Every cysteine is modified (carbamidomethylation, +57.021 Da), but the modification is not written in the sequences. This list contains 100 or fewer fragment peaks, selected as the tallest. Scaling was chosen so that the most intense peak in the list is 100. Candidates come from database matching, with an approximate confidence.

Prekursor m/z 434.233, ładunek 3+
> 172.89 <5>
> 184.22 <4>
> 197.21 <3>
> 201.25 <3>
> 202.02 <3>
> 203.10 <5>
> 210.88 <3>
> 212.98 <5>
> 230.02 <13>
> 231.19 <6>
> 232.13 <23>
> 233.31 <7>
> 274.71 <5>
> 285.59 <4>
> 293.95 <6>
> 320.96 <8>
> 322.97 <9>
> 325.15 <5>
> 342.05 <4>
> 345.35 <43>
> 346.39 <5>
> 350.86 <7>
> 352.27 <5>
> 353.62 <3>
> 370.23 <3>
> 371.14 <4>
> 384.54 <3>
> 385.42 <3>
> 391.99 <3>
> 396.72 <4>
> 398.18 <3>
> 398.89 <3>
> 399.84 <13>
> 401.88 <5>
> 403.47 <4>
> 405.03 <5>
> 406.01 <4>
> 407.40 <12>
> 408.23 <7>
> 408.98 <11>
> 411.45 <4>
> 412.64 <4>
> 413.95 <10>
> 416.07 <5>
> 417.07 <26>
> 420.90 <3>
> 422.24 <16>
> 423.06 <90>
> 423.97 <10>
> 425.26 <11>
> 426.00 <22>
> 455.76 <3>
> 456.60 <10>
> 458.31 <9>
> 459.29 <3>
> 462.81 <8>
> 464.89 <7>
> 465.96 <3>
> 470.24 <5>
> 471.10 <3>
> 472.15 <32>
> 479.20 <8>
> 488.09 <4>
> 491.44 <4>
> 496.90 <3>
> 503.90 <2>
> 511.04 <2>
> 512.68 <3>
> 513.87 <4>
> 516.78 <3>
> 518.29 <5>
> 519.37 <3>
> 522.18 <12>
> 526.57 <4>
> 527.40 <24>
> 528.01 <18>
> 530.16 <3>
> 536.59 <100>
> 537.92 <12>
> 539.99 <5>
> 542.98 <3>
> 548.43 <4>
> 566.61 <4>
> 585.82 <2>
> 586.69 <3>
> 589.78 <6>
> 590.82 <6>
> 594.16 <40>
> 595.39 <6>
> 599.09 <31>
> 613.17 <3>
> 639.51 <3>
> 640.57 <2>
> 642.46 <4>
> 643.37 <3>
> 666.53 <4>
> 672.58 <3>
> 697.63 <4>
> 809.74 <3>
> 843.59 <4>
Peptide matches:
1. NDEELNKLLGR (90%)
Modified residues: none; Theoretical neutral mass: 1299.6783 Da; Share of listed intensity explained: 34%; Bond coverage: 7 of 10; Residues the ladder does not order: L5-K7, G10-R11
Annotated peaks: 232.13 y2; 345.35 y3; 458.31 y4; 407.40 y7 2+; 472.15 y8 2+; 536.59 y9 2+; 594.16 y10 2+; 230.02 b2; 488.09 b4; 422.24 b7 2+; 479.20 b8 2+; 462.81 y8-H2O 2+; 459.29 y4 13C

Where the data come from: The origin of the sample is Homo sapiens. Digest: trypsin. MS2 resolution: low (0.5 m/z tolerance).